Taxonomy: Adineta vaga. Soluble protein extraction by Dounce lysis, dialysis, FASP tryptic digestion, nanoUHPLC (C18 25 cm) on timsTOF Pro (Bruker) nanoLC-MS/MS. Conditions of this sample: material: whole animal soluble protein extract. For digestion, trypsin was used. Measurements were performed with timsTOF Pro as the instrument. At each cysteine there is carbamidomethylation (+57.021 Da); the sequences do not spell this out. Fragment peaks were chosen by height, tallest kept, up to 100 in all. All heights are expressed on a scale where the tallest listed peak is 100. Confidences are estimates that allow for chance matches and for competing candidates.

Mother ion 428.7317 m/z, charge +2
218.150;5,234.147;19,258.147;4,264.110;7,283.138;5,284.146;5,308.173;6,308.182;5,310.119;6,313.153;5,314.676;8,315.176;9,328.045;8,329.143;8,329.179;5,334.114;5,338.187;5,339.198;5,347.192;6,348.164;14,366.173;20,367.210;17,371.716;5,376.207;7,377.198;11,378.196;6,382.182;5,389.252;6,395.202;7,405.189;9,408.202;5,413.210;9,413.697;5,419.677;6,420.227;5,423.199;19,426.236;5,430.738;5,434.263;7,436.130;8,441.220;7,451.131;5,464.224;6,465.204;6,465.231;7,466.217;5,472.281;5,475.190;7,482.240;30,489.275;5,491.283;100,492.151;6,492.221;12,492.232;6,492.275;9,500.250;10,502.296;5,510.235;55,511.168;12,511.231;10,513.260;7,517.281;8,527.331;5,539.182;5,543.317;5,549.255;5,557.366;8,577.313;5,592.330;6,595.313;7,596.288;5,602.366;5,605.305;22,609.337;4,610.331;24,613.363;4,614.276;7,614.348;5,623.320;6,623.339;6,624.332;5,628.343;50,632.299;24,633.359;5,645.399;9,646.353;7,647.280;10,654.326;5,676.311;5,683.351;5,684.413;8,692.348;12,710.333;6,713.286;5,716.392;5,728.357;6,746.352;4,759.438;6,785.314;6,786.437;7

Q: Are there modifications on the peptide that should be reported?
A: No reportable modification.

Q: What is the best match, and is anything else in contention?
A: DLHGSISK
Chance of being right: 99%

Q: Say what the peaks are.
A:
ion	m/z
y2	234.15
y4	434.26
y5	491.28
y6	628.34
y6++	314.68
b3	366.17
b4	423.20
b5	510.24
b6	623.32
y6-H2O	610.33
b3-H2O	348.16
b4-H2O	405.19
b5-H2O	492.22
b6-H2O	605.31
b7-H2O	692.35
a3	338.19
a4	395.20
a5	482.24
int GSI	258.15
int LHG	308.17

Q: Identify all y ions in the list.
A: y2, y4, y5 and y6.

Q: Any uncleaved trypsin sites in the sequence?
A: Missed cleavages: none.

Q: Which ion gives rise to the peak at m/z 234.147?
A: The peak at m/z 234.147 is the ion y2, which here means the last 2 residues (SK), charge 1+.